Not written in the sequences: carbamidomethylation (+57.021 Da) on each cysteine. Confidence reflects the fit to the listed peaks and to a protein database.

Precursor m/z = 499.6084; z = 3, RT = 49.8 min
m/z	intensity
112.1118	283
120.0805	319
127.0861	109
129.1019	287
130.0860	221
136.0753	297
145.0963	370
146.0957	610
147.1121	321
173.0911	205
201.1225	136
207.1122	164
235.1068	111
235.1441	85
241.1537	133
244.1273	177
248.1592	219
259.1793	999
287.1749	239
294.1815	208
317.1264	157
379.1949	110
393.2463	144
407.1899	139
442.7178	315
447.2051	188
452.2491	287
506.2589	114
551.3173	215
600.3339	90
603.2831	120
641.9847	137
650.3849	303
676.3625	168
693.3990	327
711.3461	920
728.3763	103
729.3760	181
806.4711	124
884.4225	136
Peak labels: 147.1121 y1, 294.1815 y2, 393.2463 y3, 693.3990 y5, 806.4711 y6, 173.0911 b2, 244.1273 b3, 407.1899 b4, 506.2589 b5, 129.1019 y1-H2O, 130.0860 y1-NH3, 676.3625 y5-NH3, 145.0963 a2, 379.1949 a4, 120.0805 Imm-F, 136.0753 Imm-Y
Suggested sequence: TAAYVNAIEK[+43.0058]VFK 0.90
Modifications: carbamylation on K10; Monoisotopic mass: 1495.8035 Da; Error: -0.1 ppm; Share of listed intensity explained: 36%; Observed mass: 1495.803 Da; Order not shown by the fragments: T1-A2, N6-A7, E9-K10

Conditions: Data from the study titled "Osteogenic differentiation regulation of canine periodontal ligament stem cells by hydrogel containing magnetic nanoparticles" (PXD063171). The analysed material came from Canis lupus lupus. Experimental condition: material: periodontal ligament stem cells. Digestion: trypsin. Note that the instrument was Q Exactive.